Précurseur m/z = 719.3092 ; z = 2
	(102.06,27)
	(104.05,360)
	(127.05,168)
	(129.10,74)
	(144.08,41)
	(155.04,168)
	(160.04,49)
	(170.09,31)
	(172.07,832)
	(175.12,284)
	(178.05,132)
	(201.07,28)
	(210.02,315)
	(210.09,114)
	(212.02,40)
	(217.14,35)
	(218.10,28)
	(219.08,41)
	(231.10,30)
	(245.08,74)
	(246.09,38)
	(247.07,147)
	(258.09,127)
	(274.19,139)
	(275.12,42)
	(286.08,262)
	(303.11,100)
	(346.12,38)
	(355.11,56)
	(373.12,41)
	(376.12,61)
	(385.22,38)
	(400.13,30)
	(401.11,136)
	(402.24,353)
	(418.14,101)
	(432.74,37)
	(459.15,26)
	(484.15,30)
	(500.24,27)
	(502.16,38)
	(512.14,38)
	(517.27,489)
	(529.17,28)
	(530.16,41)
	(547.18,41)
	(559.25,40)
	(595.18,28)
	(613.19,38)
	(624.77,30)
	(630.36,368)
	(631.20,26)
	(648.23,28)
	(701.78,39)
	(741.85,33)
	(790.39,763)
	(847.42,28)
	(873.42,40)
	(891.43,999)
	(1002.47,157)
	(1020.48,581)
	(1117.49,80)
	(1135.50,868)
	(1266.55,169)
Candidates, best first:
- GNMDETC[Carbamidomethyl]IDQVR	very strong, 99%
Molecular formula: C55H92N18O23S2
Precursor error: +1.0 ppm
Bond coverage: 10 of 11
Source protein: Lysine-rich nucleolar protein 1 (Knop1, Q9Z2Q2)
Interpreted peaks:
	(102.06,27) [Imm-E]
	(104.05,360) [Imm-M]
	(127.05,168) [n/a]
	(129.10,74) [n/a]
	(144.08,41) [a2]
	(155.04,168) [b2-17]
	(160.04,49) [n/a]
	(170.09,31) [n/a]
	(172.07,832) [b2]
	(175.12,284) [y1]
	(178.05,132) [n/a]
	(201.07,28) [n/a]
	(210.02,315) [n/a]
	(210.09,114) [n/a]
	(212.02,40) [n/a]
	(217.14,35) [n/a]
	(218.10,28) [NM-28 internal]
	(219.08,41) [MD-28 internal]
	(231.10,30) [ET internal]
	(245.08,74) [DE internal]
	(246.09,38) [NM internal]
	(247.07,147) [MD internal]
	(258.09,127) [n/a]
	(274.19,139) [y2]
	(275.12,42) [a3]
	(286.08,262) [b3-17]
	(303.11,100) [b3]
	(346.12,38) [DET internal]
	(355.11,56) [n/a]
	(373.12,41) [n/a]
	(376.12,61) [MDE internal]
	(385.22,38) [y3-17]
	(400.13,30) [b4-18]
	(401.11,136) [b4-17]
	(402.24,353) [y3]
	(418.14,101) [b4]
	(432.74,37) [n/a]
	(459.15,26) [n/a]
	(484.15,30) [n/a]
	(500.24,27) [y4-17]
	(502.16,38) [n/a]
	(512.14,38) [n/a]
	(517.27,489) [y4]
	(529.17,28) [b5-18]
	(530.16,41) [b5-17]
	(547.18,41) [b5]
	(559.25,40) [y9-18^2]
	(595.18,28) [n/a]
	(613.19,38) [n/a]
	(624.77,30) [y10-18^2]
	(630.36,368) [y5]
	(631.20,26) [b6-17]
	(648.23,28) [b6]
	(701.78,39) [n/a]
	(741.85,33) [n/a]
	(790.39,763) [y6]
	(847.42,28) [n/a]
	(873.42,40) [y7-18]
	(891.43,999) [y7]
	(1002.47,157) [y8-18]
	(1020.48,581) [y8]
	(1117.49,80) [y9-18]
	(1135.50,868) [y9]
	(1266.55,169) [y10]

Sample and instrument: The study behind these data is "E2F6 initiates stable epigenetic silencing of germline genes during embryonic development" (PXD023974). The biological material was derived from Mus musculus. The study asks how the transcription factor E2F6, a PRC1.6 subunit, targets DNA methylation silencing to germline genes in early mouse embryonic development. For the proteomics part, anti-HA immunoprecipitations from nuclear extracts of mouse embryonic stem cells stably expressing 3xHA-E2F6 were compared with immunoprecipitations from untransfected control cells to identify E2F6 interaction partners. The sample: strain: E14TG2a embryonic stem cells; material: nuclear extract; genotype: control (no tagged E2F6); treatment: anti-HA immunoprecipitation. The measurements were made on Q Exactive Plus.